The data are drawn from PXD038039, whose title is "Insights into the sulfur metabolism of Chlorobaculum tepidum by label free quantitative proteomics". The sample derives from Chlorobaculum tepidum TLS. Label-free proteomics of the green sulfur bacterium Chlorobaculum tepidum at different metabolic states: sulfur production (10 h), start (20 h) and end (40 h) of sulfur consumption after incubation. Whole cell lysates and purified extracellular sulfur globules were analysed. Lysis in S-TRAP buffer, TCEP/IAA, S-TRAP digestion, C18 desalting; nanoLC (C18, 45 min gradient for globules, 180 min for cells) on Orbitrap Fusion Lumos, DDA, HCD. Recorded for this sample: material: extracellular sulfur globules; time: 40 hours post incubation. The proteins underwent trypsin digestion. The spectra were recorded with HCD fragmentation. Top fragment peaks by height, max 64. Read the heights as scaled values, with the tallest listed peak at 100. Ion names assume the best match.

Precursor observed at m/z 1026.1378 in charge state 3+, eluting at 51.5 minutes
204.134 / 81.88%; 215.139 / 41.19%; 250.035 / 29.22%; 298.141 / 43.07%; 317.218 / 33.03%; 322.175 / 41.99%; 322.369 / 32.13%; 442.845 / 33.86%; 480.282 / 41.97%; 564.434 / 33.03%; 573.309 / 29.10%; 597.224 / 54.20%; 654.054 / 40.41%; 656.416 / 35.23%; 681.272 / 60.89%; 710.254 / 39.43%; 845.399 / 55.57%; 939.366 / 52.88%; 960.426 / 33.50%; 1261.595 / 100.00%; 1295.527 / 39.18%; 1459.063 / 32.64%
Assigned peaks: 204.134 (y2+) | 215.139 (a2+) | 298.141 (internal APE) | 317.218 (y3+) | 322.175 (b3-H2O+) | 480.282 (y4+) | 845.399 (y7+) | 960.426 (y8+) | 1261.595 (y11+)
Sequences that fit:
- EIPAPEADDDAGFQM(ox)LVTSLDYSDYIGK - 60%
- another sequence or form - 40%
Precursor neutral mass: 3075.392 Da